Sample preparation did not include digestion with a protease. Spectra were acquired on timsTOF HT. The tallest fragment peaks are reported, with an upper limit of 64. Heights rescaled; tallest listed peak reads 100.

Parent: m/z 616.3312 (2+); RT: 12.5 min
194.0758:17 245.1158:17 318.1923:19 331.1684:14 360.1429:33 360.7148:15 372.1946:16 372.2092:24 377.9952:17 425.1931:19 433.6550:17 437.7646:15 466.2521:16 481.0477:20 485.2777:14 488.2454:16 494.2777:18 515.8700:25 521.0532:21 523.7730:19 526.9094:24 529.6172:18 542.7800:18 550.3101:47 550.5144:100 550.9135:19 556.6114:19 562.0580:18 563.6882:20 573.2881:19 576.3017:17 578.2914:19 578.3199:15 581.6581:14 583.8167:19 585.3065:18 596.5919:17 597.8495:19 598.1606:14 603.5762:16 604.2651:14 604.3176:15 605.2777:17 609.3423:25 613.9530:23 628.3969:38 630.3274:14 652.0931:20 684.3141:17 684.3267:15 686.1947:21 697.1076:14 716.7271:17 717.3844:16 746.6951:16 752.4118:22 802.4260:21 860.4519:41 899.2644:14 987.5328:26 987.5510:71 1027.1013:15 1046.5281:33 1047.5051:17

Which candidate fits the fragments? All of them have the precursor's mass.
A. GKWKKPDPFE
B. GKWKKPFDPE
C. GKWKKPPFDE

B, sequence GKWKKPFDPE.

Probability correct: 99%
Ions assigned: 245.1158 = y2, 360.1429 = y3, 604.2651 = y5, 860.4519 = y7, 1046.5281 = y8, 523.7730 = y8++, 372.2092 = b3, 628.3969 = b5, 987.5328 = b8, 494.2777 = b8++, 485.2777 = b8-H2O++